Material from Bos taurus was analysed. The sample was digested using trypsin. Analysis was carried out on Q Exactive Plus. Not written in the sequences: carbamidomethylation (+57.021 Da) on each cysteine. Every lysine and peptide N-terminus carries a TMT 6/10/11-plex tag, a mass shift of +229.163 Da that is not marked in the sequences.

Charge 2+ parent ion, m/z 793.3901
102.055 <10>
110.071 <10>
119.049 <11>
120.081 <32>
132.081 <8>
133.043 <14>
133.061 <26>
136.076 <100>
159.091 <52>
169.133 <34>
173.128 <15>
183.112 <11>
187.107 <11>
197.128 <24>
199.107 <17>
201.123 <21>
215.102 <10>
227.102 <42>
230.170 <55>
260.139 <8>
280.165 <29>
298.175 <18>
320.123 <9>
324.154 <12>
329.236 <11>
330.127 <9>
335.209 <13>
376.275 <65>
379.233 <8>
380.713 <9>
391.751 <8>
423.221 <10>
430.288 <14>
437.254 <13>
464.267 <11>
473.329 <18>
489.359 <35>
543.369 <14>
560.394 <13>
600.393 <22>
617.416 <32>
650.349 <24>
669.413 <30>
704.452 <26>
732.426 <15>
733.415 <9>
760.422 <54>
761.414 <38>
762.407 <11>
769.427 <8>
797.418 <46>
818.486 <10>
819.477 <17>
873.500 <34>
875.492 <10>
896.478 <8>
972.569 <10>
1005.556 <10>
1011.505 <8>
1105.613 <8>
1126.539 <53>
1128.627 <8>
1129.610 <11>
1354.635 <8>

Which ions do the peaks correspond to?
133.06 is y1 +N, 464.27 is b2 +FS, 650.35 is b3 +W, 797.42 is b4 +F, 896.48 is b5 +V, 1011.51 is b6 +D, 1126.54 is b7 +D, 1354.64 is b9 +VE, 215.10 is y2-NH3, 330.13 is int. VDD, 102.06 is E immonium, 120.08 is F immonium, 159.09 is W immonium, 230.17 is intact tag

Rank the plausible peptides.
FSWFVDDVEVN
Match confidence: 99%

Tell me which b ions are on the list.
b2, b3, b4, b5, b6, b7 and b9.

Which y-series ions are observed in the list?
y1.

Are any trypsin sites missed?
No site was missed.